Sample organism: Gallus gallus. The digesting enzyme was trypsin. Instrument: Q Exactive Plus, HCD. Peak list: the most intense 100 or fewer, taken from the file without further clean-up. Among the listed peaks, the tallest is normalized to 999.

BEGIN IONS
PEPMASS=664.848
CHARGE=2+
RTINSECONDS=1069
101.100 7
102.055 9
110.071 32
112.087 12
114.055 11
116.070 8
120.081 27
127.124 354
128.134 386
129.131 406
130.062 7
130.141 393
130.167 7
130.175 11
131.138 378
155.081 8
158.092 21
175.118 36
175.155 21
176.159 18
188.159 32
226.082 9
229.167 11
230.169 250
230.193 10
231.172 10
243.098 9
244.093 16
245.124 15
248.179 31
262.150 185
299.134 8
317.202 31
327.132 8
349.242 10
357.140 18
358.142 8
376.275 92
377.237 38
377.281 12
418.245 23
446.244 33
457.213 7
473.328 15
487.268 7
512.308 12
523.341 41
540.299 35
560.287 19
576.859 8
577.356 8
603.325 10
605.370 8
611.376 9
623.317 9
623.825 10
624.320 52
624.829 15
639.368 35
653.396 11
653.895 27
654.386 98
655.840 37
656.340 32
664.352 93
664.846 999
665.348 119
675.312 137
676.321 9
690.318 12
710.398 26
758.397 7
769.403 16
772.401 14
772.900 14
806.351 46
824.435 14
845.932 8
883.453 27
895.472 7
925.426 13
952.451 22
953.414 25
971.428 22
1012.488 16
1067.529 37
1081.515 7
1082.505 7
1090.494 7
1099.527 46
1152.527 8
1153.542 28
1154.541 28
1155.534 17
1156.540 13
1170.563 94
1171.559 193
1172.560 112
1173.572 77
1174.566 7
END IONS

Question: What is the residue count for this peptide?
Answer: The peptide is 7 residues long.

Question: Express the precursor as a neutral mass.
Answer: 1327.681 Da. Working: subtract the proton mass 1.00728 from the m/z, then multiply by 2.

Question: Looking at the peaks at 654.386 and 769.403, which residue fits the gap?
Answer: Spacing 115.017 -> aspartate (D), residue mass 115.027.

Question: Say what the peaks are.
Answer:
- y1, 376.275
- y2, 523.341
- y3, 654.386
- y4, 769.403
- y5, 883.453
- y6, 1012.488
- b1, 317.202
- b2, 446.244
- b3, 560.287
- b4, 675.312
- b5, 806.351
- b6, 953.414
- a2, 418.245
- a6, 925.426
- parent-H2O++, 655.840
- parent++, 664.846
- Imm-E, 102.055
- Imm-F, 120.081
- whole tag, 230.169
- tag reporter, 127.124
- tag reporter, 128.134
- tag reporter, 129.131
- tag reporter, 130.141
- tag reporter, 131.138
- whole tag isotope, 231.172
- y1 isotope, 377.281
- parent-H2O++ isotope, 656.340
- parent++ isotope, 665.348
- b4 isotope, 676.321

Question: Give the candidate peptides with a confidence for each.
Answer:
  [TMT6plex]-SENDMFK[TMT6plex]	98%

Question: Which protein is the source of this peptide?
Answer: Rab GTPase-binding effector protein 1 (RABEP1, A0A8V1AMT9), residues 391 to 397 (not unique: other genes encoding it, 2).